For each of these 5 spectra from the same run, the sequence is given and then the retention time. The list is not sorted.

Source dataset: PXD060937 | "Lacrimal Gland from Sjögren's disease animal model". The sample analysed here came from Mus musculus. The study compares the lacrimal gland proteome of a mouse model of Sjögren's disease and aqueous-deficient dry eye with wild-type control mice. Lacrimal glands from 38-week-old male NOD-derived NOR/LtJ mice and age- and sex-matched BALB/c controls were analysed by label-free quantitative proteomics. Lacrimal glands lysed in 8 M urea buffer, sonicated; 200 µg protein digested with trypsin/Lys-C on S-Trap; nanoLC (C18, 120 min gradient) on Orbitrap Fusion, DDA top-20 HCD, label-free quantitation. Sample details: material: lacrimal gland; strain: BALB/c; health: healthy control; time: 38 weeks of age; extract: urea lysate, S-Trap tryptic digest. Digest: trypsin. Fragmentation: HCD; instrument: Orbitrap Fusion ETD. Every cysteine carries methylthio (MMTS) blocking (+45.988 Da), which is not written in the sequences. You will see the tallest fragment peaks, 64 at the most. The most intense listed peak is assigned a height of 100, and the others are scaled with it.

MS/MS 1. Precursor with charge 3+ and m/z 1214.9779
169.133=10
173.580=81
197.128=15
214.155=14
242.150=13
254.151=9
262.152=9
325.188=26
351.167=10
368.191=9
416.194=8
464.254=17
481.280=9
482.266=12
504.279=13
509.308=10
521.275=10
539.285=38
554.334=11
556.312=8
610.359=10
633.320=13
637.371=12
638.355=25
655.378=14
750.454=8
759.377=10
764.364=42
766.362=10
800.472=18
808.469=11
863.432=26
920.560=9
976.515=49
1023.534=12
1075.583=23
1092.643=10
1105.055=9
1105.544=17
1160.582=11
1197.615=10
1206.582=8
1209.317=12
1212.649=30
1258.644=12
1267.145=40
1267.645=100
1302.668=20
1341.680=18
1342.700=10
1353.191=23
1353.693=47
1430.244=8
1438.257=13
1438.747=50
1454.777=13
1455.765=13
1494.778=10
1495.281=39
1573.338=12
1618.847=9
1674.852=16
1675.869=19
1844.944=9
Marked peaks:
262.152	y2 +SR
504.279	y4 +EI
633.320	y5 +E
764.364	y6 +M
863.432	y7 +V
976.515	y8 +L
1075.583	y9 +V
1212.649	y10 +H
1341.680	y11 +E
1454.777	y12 +L
1674.852	y14 +GY
1844.944	y16 +GL
1023.534	y19^2 +GGS
1105.055	y20^2 +Y
1267.145	y23^2 +PVQ
1302.668	y24^2 +A
1353.191	y25^2 +T
1438.257	y27^2 +GI
1494.778	y28^2 +L
242.150	b2 +QL
556.312	b6
655.378	b7 +V
1160.582	y21-NH3^2
1258.644	y23-NH3^2
368.191	b4-H2O
481.280	b5-H2O
482.266	b5-NH3
539.285	b6-NH3
637.371	b7-H2O
638.355	b7-NH3
750.454	b8-H2O
808.469	b9-NH3
920.560	b10-H2O
1092.643	b12-H2O
214.155	a2
1209.317	precursor-NH3^3
169.133	internal PV-CO
197.128	internal PV
325.188	internal PVQ
1267.645	y23^2 iso1
1353.693	y25^2 iso1
1675.869	y14 iso1
Putative peptide: QLGSLGVLGITAPVQYGGSGLGYLEHVLVMEEISR, 0.99
Recorded at 103.5 min

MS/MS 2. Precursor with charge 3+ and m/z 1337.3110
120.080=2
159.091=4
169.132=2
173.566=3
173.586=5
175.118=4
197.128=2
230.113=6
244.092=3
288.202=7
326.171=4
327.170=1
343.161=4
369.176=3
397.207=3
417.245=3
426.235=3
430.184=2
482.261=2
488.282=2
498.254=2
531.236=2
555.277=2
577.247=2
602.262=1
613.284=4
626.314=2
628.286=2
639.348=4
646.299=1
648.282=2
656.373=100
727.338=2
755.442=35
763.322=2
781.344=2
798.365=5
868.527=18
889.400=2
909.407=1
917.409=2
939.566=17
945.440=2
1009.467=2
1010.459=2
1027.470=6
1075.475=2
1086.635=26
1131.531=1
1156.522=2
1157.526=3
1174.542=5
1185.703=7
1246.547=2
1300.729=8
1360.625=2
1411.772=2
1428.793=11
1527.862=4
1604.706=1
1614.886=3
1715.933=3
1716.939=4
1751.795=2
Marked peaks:
175.118	y1 +R
288.202	y2 +I
417.245	y3 +E
488.282	y4 +A
656.373	y6 +PA
755.442	y7 +V
868.527	y8 +L
939.566	y9 +A
1086.635	y10 +F
1185.703	y11 +V
1300.729	y12 +D
1428.793	y13 +Q
1527.862	y14 +V
1614.886	y15 +S
1715.933	y16 +T
230.113	b2 +TQ
327.170	b3 +P
426.235	b4 +V
555.277	b5 +E
626.314	b6 +A
1027.470	b10
1174.542	b11 +F
1360.625	b12 +W
639.348	y6-NH3
1411.772	y13-NH3
1009.467	b10-H2O
1156.522	b11-H2O
1157.526	b11-NH3
169.132	internal PV-CO
197.128	internal PV
244.092	internal DQ
326.171	internal PVE
343.161	internal VQD
369.176	internal PAAE
397.207	internal PVEA
482.261	internal PAAEI
498.254	internal PVEAT
613.284	internal PVEATD
120.080	Imm-F
159.091	Imm-W
1716.939	y16 iso1
Putative peptide: TQPVEATDNAFWDQFWADTATSVQDVFALVPAAEIR, 0.99
Recorded at 130.9 min

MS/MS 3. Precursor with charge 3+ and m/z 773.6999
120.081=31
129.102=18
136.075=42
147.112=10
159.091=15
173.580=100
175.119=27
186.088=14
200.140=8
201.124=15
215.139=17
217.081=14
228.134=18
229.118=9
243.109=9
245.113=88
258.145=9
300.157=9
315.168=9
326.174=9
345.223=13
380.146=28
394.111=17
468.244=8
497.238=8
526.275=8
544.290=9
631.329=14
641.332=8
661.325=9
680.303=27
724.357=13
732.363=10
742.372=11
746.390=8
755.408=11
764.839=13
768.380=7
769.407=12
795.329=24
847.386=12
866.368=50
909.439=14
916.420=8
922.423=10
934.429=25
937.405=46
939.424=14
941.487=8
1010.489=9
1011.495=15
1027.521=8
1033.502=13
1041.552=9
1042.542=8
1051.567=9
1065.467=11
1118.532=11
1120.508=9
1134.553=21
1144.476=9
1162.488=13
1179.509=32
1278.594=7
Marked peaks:
175.119	y1 +R
345.223	y3 +GI
680.303	y5 +CW
795.329	y6 +D
866.368	y7 +A
937.405	y8 +A
1065.467	y9 +Q
1179.509	y10 +N
217.081	b2 +ES
742.372	b7
1027.521	b10 +VDA
1162.488	y10-NH3
497.238	b5-H2O
724.357	b7-H2O
1010.489	b10-NH3
300.157	internal DAI
315.168	internal SLN
159.091	Imm-W
Putative peptide: ESLNANIVDAINQAADCWGIR, 0.99
Recorded at 109.8 min

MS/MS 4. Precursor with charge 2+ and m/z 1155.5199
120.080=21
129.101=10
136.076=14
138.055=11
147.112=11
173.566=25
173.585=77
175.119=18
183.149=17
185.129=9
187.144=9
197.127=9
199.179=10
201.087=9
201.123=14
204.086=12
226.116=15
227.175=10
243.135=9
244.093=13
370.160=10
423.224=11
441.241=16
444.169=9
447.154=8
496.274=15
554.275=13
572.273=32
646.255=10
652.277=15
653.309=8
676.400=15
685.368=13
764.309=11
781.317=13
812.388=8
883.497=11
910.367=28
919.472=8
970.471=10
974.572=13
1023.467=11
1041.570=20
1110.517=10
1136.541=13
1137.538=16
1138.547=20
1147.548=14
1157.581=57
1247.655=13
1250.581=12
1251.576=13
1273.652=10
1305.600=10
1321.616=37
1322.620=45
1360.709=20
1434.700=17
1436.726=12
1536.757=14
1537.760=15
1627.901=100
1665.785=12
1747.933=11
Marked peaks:
147.112	y1 +K
652.277	y6
781.317	y7 +E
910.367	y8 +E
1023.467	y9 +I
1136.541	y10 +L
1250.581	y11 +N
1321.616	y12 +A
1434.700	y13 +I
447.154	b4
646.255	b6 +QA
129.101	y1-H2O
764.309	y7-NH3
1137.538	y10 iso1
1138.547	y10 iso2
1251.576	y11 iso1
1322.620	y12 iso1
Putative peptide: MAEDQAETIANLIEECGGLEK, 0.99
Recorded at 104.0 min

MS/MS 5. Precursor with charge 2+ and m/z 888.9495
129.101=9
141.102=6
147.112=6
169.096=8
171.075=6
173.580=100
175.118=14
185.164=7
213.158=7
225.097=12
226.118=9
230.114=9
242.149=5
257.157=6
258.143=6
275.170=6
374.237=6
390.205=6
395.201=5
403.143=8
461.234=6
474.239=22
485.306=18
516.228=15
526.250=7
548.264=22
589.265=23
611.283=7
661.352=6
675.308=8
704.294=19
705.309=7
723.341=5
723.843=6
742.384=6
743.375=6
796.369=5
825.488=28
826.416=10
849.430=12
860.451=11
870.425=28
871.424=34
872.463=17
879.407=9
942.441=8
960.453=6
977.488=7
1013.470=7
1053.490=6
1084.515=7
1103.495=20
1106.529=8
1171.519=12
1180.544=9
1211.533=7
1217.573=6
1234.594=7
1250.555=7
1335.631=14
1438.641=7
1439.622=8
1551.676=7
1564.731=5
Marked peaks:
147.112	y1 +K
275.170	y2 +Q
461.234	y4 +AD
548.264	y5 +S
661.352	y6 +I
849.430	y8 +ST
977.488	y9 +Q
1106.529	y10 +E
1234.594	y11 +Q
1335.631	y12 +T
1564.731	y14 +TQ
213.158	b2 +VL
129.101	y1-H2O
258.143	y2-NH3
960.453	y9-NH3
1217.573	y11-NH3
723.341	y13-H2O^2
723.843	y13-NH3^2
185.164	a2
Putative peptide: VLTQTQEQSTISADQK, 0.99
Recorded at 35.1 min